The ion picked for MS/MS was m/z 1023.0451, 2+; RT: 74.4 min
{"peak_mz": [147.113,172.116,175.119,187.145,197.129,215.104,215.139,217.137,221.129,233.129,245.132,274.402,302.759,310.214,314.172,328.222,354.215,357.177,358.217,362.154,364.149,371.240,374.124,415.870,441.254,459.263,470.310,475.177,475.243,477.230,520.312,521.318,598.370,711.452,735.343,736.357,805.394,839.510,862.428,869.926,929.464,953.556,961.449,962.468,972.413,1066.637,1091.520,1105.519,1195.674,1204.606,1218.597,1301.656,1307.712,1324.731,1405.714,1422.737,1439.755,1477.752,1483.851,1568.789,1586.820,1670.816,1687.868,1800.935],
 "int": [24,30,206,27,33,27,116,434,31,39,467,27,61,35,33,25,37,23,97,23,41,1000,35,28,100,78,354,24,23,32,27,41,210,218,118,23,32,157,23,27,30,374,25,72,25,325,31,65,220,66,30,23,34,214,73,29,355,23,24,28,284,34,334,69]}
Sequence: MLITFDEELNQLQVPVR (confidence 99%)
Formula: C91H149N23O28S; Error: +4.6 ppm; Cleavages seen: 14 of 16; Organism: Drosophila melanogaster; Order not fixed by the main ion series: M1-L2, P15-V16
Identified fragments:
y1: 175.119
internal IT-CO: 187.145
internal VP: 197.129
internal IT: 215.139
a2: 217.137
b2: 245.132
internal LIT-H2O: 310.214
internal LIT: 328.222
y3-NH3: 354.215
internal ELN: 357.177
b3: 358.217
internal TFD: 364.149
y3: 371.240
b4-H2O: 441.254
b4: 459.263
y4: 470.310
y5: 598.370
y6: 711.452
y7: 839.510
y8: 953.556
y9: 1066.637
y10: 1195.674
y11: 1324.731
y12-NH3: 1422.737
y12: 1439.755
y13: 1586.820
y14: 1687.868
y15: 1800.935

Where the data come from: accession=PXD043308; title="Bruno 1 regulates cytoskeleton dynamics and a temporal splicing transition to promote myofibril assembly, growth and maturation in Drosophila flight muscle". Species: Drosophila melanogaster. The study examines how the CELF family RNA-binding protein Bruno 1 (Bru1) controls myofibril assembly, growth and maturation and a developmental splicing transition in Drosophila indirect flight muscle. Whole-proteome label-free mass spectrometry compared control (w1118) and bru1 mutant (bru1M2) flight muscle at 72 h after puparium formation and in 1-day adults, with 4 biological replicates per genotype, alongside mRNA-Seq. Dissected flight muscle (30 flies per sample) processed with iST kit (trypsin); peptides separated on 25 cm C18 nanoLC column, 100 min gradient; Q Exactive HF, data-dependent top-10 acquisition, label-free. Experimental condition: material: flight muscle. Digestion: trypsin. Acquired on Q Exactive HF with HCD.